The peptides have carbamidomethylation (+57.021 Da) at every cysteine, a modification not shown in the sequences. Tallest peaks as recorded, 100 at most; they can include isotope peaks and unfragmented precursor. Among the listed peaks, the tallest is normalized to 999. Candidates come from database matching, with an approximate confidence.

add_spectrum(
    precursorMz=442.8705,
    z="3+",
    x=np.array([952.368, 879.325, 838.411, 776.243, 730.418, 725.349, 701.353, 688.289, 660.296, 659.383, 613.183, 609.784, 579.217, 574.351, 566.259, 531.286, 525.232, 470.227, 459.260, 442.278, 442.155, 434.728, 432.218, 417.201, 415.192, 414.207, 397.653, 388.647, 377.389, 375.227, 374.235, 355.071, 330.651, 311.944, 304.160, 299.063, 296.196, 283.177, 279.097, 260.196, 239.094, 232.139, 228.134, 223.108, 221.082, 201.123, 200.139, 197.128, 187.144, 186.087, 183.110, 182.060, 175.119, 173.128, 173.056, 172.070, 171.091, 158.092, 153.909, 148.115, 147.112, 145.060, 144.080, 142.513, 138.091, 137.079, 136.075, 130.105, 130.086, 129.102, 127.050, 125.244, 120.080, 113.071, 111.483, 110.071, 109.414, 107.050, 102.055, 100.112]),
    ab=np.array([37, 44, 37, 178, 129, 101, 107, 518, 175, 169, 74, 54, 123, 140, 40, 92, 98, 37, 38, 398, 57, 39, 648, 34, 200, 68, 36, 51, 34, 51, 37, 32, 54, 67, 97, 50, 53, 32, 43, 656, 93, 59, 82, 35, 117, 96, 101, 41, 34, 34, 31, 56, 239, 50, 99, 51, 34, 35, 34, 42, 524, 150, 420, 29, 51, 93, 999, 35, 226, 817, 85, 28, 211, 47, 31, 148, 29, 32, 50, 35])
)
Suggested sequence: DGNTTHYYDIK (99%)
Chemical formula: C58H83N15O21; Precursor mass error: +0.7 ppm; Explained intensity: 40%; Bond coverage: 7 of 10; Source protein: Predicted Zn-dependent peptidase (SAMN05444388_101391, A0A1M5GG65); Location: 606-616; Observed mass: 1325.590 Da; Order not shown by the fragments: D1-G2, N3-T4
Identified fragments: 110.071 -> Imm-H | 129.102 -> y1-H2O | 130.086 -> y1-NH3 | 130.105 -> y1-H2O 13C | 136.075 -> Imm-Y | 137.079 -> Imm-Y 13C | 145.060 -> a2 | 147.112 -> y1 | 148.115 -> y1 13C | 173.056 -> b2 | 260.196 -> y2 | 375.227 -> y3 | 470.227 -> y7^2 | 579.217 -> int(HYYD) | 701.353 -> y5 | 838.411 -> y6 | 952.368 -> b8

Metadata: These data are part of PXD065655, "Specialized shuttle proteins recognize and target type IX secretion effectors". The material is from Flavobacterium johnsoniae. Sample details: strain: CJ1827 (streptomycin-resistant derivative of ATCC 17061); material: cell lysate; medium: Casitone Yeast Extract (CYE); extract: anti-GFP co-immunoprecipitation after DSSO cross-linking. Peptides were produced with trypsin as the protease. Recorded on Q Exactive Plus. The peak lists were processed by MaxQuant, which moves fragments of known charge to their 1+ m/z.